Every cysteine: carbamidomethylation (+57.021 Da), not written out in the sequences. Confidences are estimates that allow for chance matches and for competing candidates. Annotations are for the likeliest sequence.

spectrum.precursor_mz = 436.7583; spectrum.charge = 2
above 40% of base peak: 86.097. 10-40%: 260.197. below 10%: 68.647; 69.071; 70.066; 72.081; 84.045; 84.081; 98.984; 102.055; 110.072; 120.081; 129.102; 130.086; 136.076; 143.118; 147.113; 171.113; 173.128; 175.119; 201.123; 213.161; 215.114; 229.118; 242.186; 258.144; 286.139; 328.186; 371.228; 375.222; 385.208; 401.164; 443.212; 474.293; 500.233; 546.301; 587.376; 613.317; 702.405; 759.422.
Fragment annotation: 147.113 -> y1 +K, 260.197 -> y2 +I, 375.222 -> y3 +D, 474.293 -> y4 +V, 587.376 -> y5 +I, 702.405 -> y6 +D, 759.422 -> y7 +G, 171.113 -> b2 +IG, 286.139 -> b3 +D, 613.317 -> b6 +IVD, 129.102 -> y1-H2O, 130.086 -> y1-NH3, 242.186 -> y2-H2O, 143.118 -> a2, 258.144 -> a3, 201.123 -> internal DI-CO, 213.161 -> internal IV, 229.118 -> internal DI, 328.186 -> internal DIV, 385.208 -> internal GDIV, 443.212 -> internal DIVD, 72.081 -> imm V, 84.081 -> imm K-NH3, 86.097 -> imm L/I
Putative peptide: IGDIVDIK [98%]
Calculated monoisotopic mass: 871.5015 Da | Precursor mass error: +0.6 ppm | Bonds covered: 7 of 7 | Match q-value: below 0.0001 | Precursor neutral mass: 871.502 Da | Order not fixed by the main ion series: none

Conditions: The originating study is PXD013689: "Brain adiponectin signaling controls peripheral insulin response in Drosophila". The specimen is from Drosophila melanogaster. The sample: material: whole larvae lysate; extract: anti-Myc immunoprecipitation. The protein sample was treated with trypsin for digestion. Spectrometer: Q Exactive.